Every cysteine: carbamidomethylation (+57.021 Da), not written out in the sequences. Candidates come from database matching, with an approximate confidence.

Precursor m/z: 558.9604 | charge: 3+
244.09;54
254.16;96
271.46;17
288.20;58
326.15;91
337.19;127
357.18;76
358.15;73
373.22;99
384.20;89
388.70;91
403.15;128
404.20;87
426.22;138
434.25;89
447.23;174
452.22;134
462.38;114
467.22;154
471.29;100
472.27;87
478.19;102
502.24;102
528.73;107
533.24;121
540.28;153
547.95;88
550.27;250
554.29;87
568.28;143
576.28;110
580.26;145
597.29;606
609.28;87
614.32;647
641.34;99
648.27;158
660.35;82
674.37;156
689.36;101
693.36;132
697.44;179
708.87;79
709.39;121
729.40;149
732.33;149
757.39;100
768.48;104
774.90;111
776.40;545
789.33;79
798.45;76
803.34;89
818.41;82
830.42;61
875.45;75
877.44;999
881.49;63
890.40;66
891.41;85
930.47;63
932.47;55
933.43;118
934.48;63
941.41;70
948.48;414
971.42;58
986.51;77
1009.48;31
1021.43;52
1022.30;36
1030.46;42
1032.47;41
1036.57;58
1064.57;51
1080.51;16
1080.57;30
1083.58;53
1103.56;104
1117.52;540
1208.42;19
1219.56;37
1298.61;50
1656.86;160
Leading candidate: KELENLATSLEHYK
Confidence: confident
Calculated monoisotopic mass: 1673.8625 Da | Explained intensity: 38% | Backbone bonds with an ion: 7 of 13 | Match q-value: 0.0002 | Organism: Homo sapiens | Residues whose order the peaks leave open: K1-N5, H12-K14
Matched peaks:
m/z 357.18: internal LEN
m/z 388.70: y6++
m/z 447.23: y3
m/z 467.22: internal SLEH
m/z 576.28: y4
m/z 597.29: b5-NH3
m/z 614.32: b5
m/z 689.36: y5
m/z 709.39: b6-H2O
m/z 776.40: y6
m/z 877.44: y7
m/z 930.47: y8-H2O
m/z 948.48: y8
m/z 986.51: b9

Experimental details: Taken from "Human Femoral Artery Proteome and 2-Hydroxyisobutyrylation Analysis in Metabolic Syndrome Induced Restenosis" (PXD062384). Origin (species): Homo sapiens. Digest: trypsin. Which instrument? timsTOF Pro. The software merged each recognised isotope cluster into one peak at charge 1.